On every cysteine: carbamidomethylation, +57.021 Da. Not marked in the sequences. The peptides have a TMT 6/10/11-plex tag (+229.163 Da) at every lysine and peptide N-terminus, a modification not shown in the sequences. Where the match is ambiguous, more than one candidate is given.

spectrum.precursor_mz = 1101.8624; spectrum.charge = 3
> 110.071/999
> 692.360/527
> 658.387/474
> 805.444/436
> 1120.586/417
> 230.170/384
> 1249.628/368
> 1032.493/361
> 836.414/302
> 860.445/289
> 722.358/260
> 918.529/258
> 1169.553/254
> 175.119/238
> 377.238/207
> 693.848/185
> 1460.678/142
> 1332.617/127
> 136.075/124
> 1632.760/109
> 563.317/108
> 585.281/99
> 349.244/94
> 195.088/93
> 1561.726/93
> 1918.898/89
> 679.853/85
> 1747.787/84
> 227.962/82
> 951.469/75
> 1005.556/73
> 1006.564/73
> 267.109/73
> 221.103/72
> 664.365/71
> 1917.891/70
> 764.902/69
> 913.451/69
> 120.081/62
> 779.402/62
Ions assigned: 175.119 y_1, 658.387 y_5, 860.445 y_7, 1032.493 y_9, 1169.553 y_10, 585.281 y_10^2+, 1332.617 y_11, 1460.678 y_13, 1561.726 y_14, 1632.760 y_15, 1747.787 y_16, 1917.891 y_18, 377.238 b_1, 563.317 b_2, 692.360 b_3, 805.444 b_4, 918.529 b_5, 1005.556 b_6, 1120.586 b_7, 1249.628 b_8, 693.848 b_9^2+, 722.358 b_10^2+, 836.414 b_12^2+, 913.451 b_14-18^2+, 349.244 a_1, 664.365 a_3, 195.088 internal-HG, 267.109 internal-EH, 110.071 H immonium, 120.081 F immonium, 136.075 Y immonium, 230.170 tag ion, 1006.564 b_6 M+1, 1918.898 y_18 M+1
Top hit: FWEIISDEHGIDATGAYHGDSDLQLER (0.99)
Molecular formula: C143[13C]4H216N37[15N]O49
Theoretical neutral mass: 3302.5683 Da
Cleavages seen: 20 of 26
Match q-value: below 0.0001
Precursor neutral mass: 3302.565 Da
Residues the ladder does not order: G15-A16, G19-D20, S21-D22, L23-E26

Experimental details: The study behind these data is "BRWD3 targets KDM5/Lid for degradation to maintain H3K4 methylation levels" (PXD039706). Organism: Drosophila melanogaster. For digestion, trypsin was used. The fragmentation method was HCD, and the measurements were made on Orbitrap Fusion.